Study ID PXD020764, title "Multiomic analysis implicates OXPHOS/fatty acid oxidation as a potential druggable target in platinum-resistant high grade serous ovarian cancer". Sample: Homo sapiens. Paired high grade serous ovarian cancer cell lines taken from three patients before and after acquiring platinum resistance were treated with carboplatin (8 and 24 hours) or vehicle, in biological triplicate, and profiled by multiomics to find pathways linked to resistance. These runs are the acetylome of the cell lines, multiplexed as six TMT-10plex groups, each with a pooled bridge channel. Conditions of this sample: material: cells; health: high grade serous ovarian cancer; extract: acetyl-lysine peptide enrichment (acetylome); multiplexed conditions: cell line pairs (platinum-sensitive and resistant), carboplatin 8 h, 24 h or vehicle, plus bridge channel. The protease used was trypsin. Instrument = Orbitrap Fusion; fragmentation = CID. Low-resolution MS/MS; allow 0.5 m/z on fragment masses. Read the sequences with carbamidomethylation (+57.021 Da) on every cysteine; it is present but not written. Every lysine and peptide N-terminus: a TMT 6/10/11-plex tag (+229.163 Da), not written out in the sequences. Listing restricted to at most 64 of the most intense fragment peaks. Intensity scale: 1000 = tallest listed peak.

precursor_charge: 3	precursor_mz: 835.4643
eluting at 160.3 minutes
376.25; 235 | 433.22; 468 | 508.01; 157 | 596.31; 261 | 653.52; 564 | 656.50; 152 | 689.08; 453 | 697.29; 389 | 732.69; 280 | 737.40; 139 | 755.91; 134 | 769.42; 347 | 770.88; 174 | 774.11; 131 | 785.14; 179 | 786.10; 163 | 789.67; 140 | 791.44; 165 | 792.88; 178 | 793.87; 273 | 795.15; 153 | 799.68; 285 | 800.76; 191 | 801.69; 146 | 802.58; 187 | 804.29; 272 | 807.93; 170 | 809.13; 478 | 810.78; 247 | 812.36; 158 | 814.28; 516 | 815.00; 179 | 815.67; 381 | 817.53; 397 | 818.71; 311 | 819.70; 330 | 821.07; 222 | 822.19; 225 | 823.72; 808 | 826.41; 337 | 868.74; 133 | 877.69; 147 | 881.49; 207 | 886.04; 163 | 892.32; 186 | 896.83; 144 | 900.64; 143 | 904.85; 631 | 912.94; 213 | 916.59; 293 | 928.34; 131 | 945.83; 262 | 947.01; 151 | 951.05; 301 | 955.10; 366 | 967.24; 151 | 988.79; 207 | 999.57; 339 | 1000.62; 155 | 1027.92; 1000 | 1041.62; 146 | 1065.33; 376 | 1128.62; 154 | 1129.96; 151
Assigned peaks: [(376.25, "y1 +K"), (433.22, "y2 +G"), (596.31, "y3 +Y"), (697.29, "y4 +T"), (826.41, "y5 +E"), (1041.62, "y7 +SQ"), (1128.62, "y8 +S"), (795.15, "y13²⁺"), (868.74, "y14²⁺ +F"), (656.50, "b4"), (769.42, "b5 +L"), (916.59, "b6 +F"), (653.52, "b10²⁺"), (689.08, "b11²⁺ +A"), (732.69, "b12²⁺ +S"), (904.85, "b15²⁺ +SQE"), (955.10, "b16²⁺ +T"), (1065.33, "b18²⁺ +YG")]
Top hit: SLLLLFGGQFASSQETYGK [99%]
Modified residues: only the fixed ones
Elemental formula: C110[13C]8H184N24[15N]2O33
Theoretical neutral mass: 2503.3728 Da
Precursor error: -0.7 ppm
Matched intensity: 33%
Cleavages seen: 11 of 18
Protein match: tRNA (guanine(10)-N(2))-methyltransferase TRMT11 (TRMT11, Q7Z4G4)
Position in protein: 28-46
Taxon: Homo sapiens
Precursor neutral mass: 2503.371 Da
Residues the ladder does not order: S1-L4, G7-F10, S13-Q14